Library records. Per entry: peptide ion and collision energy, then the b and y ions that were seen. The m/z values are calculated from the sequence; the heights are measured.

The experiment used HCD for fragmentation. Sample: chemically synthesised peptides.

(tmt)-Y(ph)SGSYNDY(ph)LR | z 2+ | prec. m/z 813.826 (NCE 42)
175.119 100 y1
288.203 10 y2
473.200 27 b1
531.233 45 y3
560.232 10 b2
617.253 12 b3
646.260 9 y4
704.285 19 b4
760.303 6 y5
867.349 7 b5
923.366 5 y6
981.392 7 b6
1010.398 3 y7
1067.419 4 y8
1096.419 19 b7
1154.451 6 y9

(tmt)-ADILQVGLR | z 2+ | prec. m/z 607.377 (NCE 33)
175.119 86 y1
301.207 20 b1
345.224 5 y3
416.234 100 b2
444.293 7 y4
529.318 48 b3
572.352 13 y5
642.402 56 b4
685.436 25 y6
770.461 94 b5
798.520 93 y7
869.529 32 b6
913.547 40 y8
926.551 68 b7
1039.635 25 b8

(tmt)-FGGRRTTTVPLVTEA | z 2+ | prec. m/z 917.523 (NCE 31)
219.098 5 y2
320.145 8 y3
377.239 5 b1
553.817 4 b8^2
603.351 19 b9^2
629.350 24 y6
647.383 7 b4
651.878 6 b10^2
708.420 31 b11^2
728.419 5 y7
729.407 4 y14^2
757.954 34 b12^2
803.484 7 b5
808.478 14 b13^2
872.999 100 b14^2
1187.663 10 y11
1205.695 9 b9